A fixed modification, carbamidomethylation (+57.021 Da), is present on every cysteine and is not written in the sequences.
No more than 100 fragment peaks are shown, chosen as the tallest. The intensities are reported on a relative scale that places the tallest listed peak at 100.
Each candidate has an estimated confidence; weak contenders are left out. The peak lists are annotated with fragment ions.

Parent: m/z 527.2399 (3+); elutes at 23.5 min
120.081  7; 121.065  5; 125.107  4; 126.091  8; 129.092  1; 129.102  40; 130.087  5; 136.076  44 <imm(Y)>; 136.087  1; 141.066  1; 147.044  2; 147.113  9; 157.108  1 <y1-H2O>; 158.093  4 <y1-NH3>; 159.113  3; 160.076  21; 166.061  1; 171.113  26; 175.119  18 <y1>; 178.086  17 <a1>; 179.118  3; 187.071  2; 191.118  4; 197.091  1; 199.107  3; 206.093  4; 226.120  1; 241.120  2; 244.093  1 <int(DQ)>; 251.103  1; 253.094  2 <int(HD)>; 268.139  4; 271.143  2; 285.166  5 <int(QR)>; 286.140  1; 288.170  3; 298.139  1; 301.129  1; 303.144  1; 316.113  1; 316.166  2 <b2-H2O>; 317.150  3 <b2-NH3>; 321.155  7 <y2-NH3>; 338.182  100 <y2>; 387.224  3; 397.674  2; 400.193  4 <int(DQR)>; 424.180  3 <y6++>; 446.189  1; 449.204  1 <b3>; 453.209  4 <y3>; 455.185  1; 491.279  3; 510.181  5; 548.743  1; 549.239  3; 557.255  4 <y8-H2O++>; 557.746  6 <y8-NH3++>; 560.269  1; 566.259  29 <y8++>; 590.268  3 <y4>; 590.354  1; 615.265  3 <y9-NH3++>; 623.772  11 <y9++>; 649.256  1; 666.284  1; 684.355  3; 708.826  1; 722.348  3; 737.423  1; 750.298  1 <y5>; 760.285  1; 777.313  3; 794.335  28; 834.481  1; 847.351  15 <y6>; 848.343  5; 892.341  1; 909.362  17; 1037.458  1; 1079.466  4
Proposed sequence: [+42.0106]-YKDQRPCHDYR
Confidence: fair, 80%
Close rivals: YK[+42.0106]DQRPCHDYR [speculative, 10%]
Same sequence; the site is what is uncertain.
Measured neutral mass: 1578.698 Da

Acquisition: Enzymatic digestion was performed using trypsin. Fragment spectra were generated by HCD and measured on Q Exactive.